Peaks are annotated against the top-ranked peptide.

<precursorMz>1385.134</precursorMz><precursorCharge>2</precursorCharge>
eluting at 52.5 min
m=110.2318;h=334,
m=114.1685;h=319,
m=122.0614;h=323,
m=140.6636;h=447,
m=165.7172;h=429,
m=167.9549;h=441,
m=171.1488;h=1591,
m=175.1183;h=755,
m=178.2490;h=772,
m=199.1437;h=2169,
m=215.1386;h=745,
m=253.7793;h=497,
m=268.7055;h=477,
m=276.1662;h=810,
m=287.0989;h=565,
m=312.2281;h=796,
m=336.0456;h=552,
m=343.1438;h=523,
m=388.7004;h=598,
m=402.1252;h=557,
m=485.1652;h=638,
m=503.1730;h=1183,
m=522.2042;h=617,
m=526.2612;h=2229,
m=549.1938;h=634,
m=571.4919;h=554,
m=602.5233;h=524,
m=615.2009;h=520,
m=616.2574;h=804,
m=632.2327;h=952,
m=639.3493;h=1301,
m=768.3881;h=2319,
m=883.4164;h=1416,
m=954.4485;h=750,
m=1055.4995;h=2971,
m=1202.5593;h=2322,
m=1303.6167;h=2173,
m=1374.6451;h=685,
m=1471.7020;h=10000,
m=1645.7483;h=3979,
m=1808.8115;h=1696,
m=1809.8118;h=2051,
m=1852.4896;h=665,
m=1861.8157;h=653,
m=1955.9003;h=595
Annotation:
175.12,y_1 +R
276.17,y_2 +T
526.26,y_4 +SY
639.35,y_5 +I
768.39,y_6 +E
883.42,y_7 +D
954.45,y_8 +A
1055.50,y_9 +T
1202.56,y_10 +F
1303.62,y_11 +T
1374.65,y_12 +A
1471.70,y_13 +P
1645.75,y_14 +C[Propionamide]
1808.81,y_15 +Y
199.14,b_2 +VV
312.23,b_3 +L
171.15,a_2
215.14,int LT
287.10,int DGN
343.14,int C[Propionamide]PA
402.13,int DGND
1809.81,y_15 isotope
Top hit: VVLTDGNDFYC[Propionamide]PATFTADEISYTR - highly likely, 90%
PTMs: propionamide on C11
Explained intensity: 76%
Backbone bonds with an ion: 16 of 23
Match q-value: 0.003
Observed mass: 2768.253 Da
Residues the ladder does not order: T4-F9, S21-Y22

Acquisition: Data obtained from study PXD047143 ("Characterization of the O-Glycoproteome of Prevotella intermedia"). The sample material stems from Prevotella intermedia ATCC 25611 = DSM 20706. Conditions of this sample: strain: ATCC 25611. Protease: trypsin. Data were collected on Orbitrap Fusion Lumos.